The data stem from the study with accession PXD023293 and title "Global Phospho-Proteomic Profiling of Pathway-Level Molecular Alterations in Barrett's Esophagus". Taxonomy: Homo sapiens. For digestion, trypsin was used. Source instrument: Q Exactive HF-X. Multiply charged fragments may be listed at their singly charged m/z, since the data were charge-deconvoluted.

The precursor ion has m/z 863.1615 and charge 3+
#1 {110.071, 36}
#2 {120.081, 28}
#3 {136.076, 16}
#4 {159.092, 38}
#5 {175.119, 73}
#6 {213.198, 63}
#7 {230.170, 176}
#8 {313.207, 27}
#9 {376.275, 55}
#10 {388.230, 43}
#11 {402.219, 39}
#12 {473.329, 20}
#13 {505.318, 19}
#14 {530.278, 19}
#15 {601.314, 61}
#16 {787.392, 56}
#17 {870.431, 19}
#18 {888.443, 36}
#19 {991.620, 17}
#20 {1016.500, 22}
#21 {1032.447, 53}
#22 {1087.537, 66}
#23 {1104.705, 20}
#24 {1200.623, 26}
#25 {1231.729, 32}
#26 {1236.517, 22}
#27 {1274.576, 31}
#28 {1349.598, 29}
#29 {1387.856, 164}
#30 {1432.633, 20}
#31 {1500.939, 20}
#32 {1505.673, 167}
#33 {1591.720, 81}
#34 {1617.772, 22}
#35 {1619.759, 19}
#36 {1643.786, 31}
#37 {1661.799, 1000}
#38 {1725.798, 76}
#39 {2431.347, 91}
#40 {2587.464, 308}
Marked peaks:
mz,ion
376.275,y1 +K(+229.16)
505.318,y2 +E
991.620,y4 +K(+229.16)E
1104.705,y5 +I
1387.856,y8 +PSV
1500.939,y9 +L
402.219,b2 +(+229.16)-GD
530.278,b3 +Q
601.314,b4 +A
787.392,b5 +W
888.443,b6 +T
1016.500,b7 +Q
1087.537,b8 +A
1200.623,b9 +L
870.431,b6-H2O
2587.464,parent
159.092,W immonium
230.170,tag ion
Shortlist:
- (+229.16)-GDQAWTQALPSVIK(+229.16)EEK(+229.16), 0.99
Monoisotopic mass: 2586.4626 Da
Mass error: +0.0 ppm
Share of listed intensity explained: 37%
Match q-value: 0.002
From protein: D-glutamate cyclase, mitochondrial (DGLUCY, Q7Z3D6)
Organism: Homo sapiens
Peptide ends: one end was not made by the enzyme
Order taken from the database: G1-D2, P10-V12, K14-E15